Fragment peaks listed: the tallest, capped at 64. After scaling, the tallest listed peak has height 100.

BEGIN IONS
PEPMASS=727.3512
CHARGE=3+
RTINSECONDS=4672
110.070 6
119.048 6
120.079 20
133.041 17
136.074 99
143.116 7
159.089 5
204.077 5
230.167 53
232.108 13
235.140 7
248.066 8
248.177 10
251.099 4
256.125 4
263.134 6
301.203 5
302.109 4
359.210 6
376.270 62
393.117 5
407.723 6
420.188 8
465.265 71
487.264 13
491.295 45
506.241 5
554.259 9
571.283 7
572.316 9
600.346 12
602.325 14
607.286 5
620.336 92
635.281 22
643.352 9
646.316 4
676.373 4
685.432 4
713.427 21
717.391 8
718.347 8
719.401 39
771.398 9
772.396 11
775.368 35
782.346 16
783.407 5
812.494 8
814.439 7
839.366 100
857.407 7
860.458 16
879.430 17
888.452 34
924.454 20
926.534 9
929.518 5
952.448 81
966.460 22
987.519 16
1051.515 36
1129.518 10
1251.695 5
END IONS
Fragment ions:
- 376.270: y1
- 491.295: y2
- 620.336: y3
- 719.401: y4
- 879.430: y5
- 966.460: y6
- 1129.518: y7
- 359.210: b1
- 506.241: b2
- 635.281: b3
- 782.346: b4
- 839.366: b5
- 952.448: b6
- 1051.515: b7
- 602.325: y3-H2O
- 571.283: b3-CH4SO
- 718.347: b4-CH4SO
- 775.368: b5-CH4SO
- 888.452: b6-CH4SO
- 987.519: b7-CH4SO
- 607.286: a3
- 924.454: a6
- 235.140: int(VY-CO)
- 248.066: int(SC(cam))
- 251.099: int(YS)
- 263.134: int(VY)
- 120.079: F immonium
- 133.041: C(cam) immonium
- 136.074: Y immonium
- 230.167: whole tag
Best candidate: (tmt)-EM(ox)EFGIVYSC(cam)VEDK(tmt) - 0.99
Mods: a TMT 6/10/11-plex tag on the N-terminus, oxidation on M2, carbamidomethylation on C10 and a TMT 6/10/11-plex tag on K14 | Elemental formula: C90[13C]8H152N18[15N]2O31S2 | Monoisotopic mass: 2179.0583 Da | Share of listed intensity explained: 73% | Bonds covered: 13 of 13 | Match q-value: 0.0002 | Taxon: Mus musculus | Precursor neutral mass: 2179.032 Da | Order taken from the database: none
Probably co-isolated: (tmt)-AADLLVNPLDPRNADK(tmt) [z=3] - b3 487.264, b4 600.346, y4 676.373, b5 713.427, b6 812.494, b7 926.534, y6 929.518, b10 1251.695

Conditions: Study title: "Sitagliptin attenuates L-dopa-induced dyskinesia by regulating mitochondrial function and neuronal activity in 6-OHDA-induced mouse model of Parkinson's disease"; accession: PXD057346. The sample was obtained from Mus musculus. The sample: run type: fraction series; material: striatum; mixed conditions: vehicle + L-dopa and sitagliptin + L-dopa; fraction: fraction 07. Digest: trypsin. Instrument and fragmentation method: Orbitrap Exploris 240, HCD.